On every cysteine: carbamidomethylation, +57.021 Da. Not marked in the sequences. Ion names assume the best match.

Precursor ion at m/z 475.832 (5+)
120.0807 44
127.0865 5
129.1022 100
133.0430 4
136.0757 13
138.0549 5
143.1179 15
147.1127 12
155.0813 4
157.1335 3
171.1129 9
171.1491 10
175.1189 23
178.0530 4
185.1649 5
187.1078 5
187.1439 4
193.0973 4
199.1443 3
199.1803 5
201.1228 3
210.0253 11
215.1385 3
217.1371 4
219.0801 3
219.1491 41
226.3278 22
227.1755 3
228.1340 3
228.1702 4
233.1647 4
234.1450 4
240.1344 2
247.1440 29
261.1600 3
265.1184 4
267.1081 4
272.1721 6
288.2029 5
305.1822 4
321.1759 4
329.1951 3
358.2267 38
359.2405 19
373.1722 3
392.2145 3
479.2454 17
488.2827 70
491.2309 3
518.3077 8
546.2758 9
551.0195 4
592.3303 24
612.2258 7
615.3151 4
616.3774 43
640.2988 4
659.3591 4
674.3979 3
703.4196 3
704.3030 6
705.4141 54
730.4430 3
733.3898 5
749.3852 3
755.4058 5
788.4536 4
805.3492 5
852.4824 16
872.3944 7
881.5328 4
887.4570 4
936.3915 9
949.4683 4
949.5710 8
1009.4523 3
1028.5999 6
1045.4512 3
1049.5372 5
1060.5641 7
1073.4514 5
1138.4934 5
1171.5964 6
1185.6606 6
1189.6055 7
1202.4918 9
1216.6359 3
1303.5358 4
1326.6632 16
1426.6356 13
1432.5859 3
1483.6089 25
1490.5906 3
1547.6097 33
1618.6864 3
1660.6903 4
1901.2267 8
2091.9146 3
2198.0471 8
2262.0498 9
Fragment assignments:
ion	m/z
a2	143.12
b2	171.11
y1	175.12
y2	288.20
y6^2+	358.23
y3	359.24
y4	488.28
y5	616.38
y9	1060.56
y10-18	1171.60
y10	1189.61
y11	1326.66
b14	1660.69
y19-64	2198.05
y19	2262.05
What it could be: {"LGLM(ox)RDDTMHETEDVKEAIR": "70%", "LGLMRDDTM(ox)HETEDVKEAIR": "30%"}
Organism: Rattus norvegicus
Another precursor seems to contribute: VFLISASSK/2 at m/z 476.28, with y1 147.11, y2 234.15, b2 247.14, y3 321.18, y4 392.21, y5 479.25, y6 592.33, y7 705.41, y8 852.48

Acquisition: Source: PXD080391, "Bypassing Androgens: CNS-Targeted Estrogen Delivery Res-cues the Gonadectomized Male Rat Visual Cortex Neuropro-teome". Organism(s): Rattus norvegicus. The sample: strain: Brown Norway; material: visual cortex. The digestion used trypsin. Instrument used: Orbitrap Exploris 480.